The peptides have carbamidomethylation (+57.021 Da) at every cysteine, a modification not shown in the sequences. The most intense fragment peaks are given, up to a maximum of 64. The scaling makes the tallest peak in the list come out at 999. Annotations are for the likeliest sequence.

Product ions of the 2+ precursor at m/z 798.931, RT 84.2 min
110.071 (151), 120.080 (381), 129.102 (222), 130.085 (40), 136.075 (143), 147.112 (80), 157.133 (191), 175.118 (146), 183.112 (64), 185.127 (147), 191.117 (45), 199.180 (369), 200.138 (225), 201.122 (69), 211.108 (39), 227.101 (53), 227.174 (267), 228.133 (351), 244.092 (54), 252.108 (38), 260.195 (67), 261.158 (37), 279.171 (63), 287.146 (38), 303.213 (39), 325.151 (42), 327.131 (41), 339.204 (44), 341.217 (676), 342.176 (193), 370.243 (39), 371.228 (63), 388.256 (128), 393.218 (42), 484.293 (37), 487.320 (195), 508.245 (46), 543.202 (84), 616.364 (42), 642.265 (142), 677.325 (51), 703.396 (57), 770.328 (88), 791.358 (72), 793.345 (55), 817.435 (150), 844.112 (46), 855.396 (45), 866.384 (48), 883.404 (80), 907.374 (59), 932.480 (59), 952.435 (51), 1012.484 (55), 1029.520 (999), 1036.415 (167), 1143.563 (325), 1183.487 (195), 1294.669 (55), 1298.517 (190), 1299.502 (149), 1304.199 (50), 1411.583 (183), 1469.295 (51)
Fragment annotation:
y1 147.11
y2 260.20
y3 388.26
y4 487.32
y5 616.36
y6 703.40
y7 817.44
y9 1029.52
y10 1143.56
b2 227.17
b3 341.22
y1-H2O 129.10
y1-NH3 130.09
y3-H2O 370.24
y3-NH3 371.23
y9-NH3 1012.48
y12-NH3++ 677.33
a2 199.18
internal-IN-CO 200.14
internal-IN 228.13
internal-NPD 327.13
internal-NLN 342.18
internal-PDNSE 543.20
Interpretation: LINLNPDNSEVQIK
Probability: 99%
Modifications: none | Molecular formula: C69H117N19O24 | Matched intensity: 56% | Bond coverage: 11 of 13 | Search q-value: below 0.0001 | Source protein: DDRGK domain-containing protein 1 (MEDL_63397, A0A8S3VA47) | Order taken from the database: P6-D7

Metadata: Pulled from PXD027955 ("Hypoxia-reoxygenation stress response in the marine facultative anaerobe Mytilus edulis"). This sample is of Mytilus edulis origin. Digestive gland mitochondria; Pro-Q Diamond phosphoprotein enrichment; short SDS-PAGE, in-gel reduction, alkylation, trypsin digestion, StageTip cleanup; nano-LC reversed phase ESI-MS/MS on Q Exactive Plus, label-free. Conditions of this sample: material: digestive gland mitochondria; extract: phosphoprotein enrichment; treatment: normoxic control. For digestion, trypsin was used.